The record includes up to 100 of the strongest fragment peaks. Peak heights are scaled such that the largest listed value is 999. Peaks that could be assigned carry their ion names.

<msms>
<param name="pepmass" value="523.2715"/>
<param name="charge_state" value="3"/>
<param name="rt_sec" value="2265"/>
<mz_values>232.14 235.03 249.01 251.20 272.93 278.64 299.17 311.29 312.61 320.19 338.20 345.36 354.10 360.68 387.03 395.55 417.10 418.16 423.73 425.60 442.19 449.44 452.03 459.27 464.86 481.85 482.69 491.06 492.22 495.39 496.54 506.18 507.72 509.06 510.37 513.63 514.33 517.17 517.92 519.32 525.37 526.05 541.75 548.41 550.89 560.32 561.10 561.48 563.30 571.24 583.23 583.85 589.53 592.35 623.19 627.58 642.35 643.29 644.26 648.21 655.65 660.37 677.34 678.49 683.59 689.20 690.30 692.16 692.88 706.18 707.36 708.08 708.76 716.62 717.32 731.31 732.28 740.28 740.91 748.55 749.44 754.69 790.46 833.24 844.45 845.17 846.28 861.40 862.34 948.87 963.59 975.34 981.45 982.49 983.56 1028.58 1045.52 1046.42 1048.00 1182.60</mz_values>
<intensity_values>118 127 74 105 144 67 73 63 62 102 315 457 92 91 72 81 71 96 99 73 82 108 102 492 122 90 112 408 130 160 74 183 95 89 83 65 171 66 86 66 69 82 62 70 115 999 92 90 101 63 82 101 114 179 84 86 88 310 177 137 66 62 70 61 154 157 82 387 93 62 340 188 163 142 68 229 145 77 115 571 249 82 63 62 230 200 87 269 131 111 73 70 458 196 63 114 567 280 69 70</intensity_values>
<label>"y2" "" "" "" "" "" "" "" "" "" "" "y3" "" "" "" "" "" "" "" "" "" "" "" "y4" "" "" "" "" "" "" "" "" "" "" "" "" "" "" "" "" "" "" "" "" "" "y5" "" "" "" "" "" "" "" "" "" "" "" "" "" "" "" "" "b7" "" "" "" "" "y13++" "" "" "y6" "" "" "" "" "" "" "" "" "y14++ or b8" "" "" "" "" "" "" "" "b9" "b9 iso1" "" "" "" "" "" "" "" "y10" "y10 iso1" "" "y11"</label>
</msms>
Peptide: ANSLHPGAIM[Oxidation]TNLGR
Assignment confidence: 99%
Modified residues: oxidation on M10
Elemental formula: C65H110N22O21S
Share of listed intensity explained: 32%
Bonds covered: 9 of 14
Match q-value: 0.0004
Precursor neutral mass: 1566.793 Da
Cleavage: one end was not made by the enzyme

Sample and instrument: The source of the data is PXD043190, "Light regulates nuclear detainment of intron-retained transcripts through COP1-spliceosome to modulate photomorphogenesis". Organism: Arabidopsis thaliana. The study asks how light and the E3 ligase COP1 control intron retention and nuclear detainment of intron-retained transcripts through the spliceosome during Arabidopsis seedling photomorphogenesis. For this proteomics part, tagged dominant cop1-6 suppressor proteins (DCS1–DCS6) were immunoprecipitated from overexpression lines, and co-purified proteins were identified to define the DCS interactomes and their links to the spliceosome. Recorded for this sample: genotype: DCS6 overexpression (YFP tag); treatment: immunoprecipitation bait DCS6 (YFP tag). The digesting enzyme was trypsin. Acquisition: HCD on Orbitrap Fusion. Fragment masses are of low resolution, good to about 0.5 m/z.